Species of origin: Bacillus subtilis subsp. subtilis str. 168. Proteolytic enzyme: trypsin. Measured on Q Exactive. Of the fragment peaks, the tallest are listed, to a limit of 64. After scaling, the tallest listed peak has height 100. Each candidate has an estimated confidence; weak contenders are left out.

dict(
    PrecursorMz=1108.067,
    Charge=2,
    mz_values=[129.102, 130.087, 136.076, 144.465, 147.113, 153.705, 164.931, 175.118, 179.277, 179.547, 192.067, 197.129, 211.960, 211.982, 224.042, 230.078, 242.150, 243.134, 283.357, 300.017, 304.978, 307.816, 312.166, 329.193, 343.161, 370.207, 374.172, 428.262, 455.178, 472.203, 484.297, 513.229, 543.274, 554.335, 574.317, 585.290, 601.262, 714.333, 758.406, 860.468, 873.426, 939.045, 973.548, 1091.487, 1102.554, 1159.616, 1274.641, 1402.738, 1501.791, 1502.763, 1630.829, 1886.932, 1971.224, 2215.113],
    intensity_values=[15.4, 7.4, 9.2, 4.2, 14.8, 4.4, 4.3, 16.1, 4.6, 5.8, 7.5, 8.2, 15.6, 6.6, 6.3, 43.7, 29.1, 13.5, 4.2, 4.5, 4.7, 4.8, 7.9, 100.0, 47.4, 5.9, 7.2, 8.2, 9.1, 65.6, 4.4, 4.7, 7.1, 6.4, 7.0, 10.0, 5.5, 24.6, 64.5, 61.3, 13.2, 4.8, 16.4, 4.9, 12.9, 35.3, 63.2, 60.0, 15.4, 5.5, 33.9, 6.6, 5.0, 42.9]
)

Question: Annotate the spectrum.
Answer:
m/z 175.118: y1 +R
m/z 329.193: y3 +PG
m/z 428.262: y4 +V
m/z 860.468: y8
m/z 973.548: y9 +L
m/z 1159.616: y11 +GE
m/z 1274.641: y12 +D
m/z 1402.738: y13 +K
m/z 1501.791: y14 +V
m/z 1630.829: y15 +E
m/z 230.078: b2 +ND
m/z 343.161: b3 +I
m/z 472.203: b4 +E
m/z 585.290: b5 +I
m/z 714.333: b6 +E
m/z 1886.932: b17
m/z 312.166: y3-NH3
m/z 455.178: b4-NH3
m/z 197.129: VP internal
m/z 243.134: IE internal

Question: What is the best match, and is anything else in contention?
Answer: NDIEIEVKDGELPSTFVPGR [firm, 99%]